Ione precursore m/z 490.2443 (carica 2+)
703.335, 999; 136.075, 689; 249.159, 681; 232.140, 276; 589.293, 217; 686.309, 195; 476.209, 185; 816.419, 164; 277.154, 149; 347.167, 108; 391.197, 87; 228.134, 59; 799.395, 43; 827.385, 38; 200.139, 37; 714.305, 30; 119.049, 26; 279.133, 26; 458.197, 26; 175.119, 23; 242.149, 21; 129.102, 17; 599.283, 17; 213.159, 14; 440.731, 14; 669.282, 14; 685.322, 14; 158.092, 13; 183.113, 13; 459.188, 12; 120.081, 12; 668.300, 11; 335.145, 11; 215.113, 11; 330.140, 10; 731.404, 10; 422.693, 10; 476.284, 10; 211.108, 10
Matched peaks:
175.119,y1 +R
232.140,y2 +G
347.167,y3 +D
476.209,y4 +E
589.293,y5 +L
703.335,y6 +N
816.419,y7 +L
277.154,b2 +YL
391.197,b3 +N
158.092,y1-NH3
215.113,y2-NH3
330.140,y3-NH3
458.197,y4-H2O
685.322,y6-H2O
686.309,y6-NH3
799.395,y7-NH3
249.159,a2
200.139,internal LN-CO
228.134,internal LN
136.075,immonium Y
Peptide: YLNLEDGR
How sure: 99%
Next best: none found
Modifications: none
Formula: C42H66N12O15
Calculated monoisotopic mass: 978.4771 Da
Error: -3.1 ppm
Explained intensity: 93%
Cleavages seen: 7 of 7
From protein: TBC1 domain family member 7 (TBC1D7, Q9P0N9)
Protein positions: 180-187
Precursor neutral mass: 978.474 Da

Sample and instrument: In terms of species, the sample is from Homo sapiens. MS2 fragmentation method: HCD.